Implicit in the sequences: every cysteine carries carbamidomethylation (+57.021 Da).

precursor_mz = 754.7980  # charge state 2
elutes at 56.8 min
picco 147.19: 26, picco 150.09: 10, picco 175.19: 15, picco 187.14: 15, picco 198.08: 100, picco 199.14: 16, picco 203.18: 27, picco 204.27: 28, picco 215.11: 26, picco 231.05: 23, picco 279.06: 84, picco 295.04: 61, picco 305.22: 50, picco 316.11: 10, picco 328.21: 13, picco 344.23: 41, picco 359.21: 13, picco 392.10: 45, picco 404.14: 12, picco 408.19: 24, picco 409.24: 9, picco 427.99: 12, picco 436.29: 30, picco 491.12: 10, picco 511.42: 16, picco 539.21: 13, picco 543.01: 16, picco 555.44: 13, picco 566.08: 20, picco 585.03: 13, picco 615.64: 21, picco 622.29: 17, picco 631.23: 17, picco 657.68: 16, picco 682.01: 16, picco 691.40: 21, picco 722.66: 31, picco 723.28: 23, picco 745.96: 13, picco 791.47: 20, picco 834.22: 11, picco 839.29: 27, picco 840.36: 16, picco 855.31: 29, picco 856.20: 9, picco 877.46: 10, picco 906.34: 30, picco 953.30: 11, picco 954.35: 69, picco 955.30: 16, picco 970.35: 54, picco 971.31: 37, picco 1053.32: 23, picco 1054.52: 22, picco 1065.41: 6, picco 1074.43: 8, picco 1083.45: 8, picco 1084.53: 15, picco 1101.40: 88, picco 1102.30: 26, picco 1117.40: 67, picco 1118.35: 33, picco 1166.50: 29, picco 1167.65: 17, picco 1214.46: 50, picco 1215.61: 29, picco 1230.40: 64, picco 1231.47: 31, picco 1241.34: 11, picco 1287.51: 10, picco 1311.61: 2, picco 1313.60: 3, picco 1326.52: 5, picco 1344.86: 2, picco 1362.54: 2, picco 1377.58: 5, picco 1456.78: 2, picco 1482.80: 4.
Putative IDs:
* MM[Oxidation]LFDCENM[Oxidation]TGK - 70%
* M[Oxidation]MLFDCENM[Oxidation]TGK - 25%
Taxon: Danio rerio | Neutral mass: 1507.581 Da
Annotated peaks (top candidate):
147.19 y1
187.14 y2-NH3
279.06 b2
305.22 y3
392.10 b3
539.21 b4
745.96 prec-H2O++
855.31 y7
856.20 y7 13C
953.30 y8-NH3
970.35 y8
971.31 y8 13C
1117.40 y9
1118.35 y9 13C
1230.40 y10
1231.47 y10 13C
1287.51 b10-H2O
1362.54 b11
1377.58 y11

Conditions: Sample origin: Danio rerio. Conditions of this sample: material: extracellular vesicles. Proteins were proteolysed with trypsin. Tandem mass spectra were obtained on LTQ Orbitrap by means of HCD fragmentation. Fragment m/z values are accurate only to about 0.5.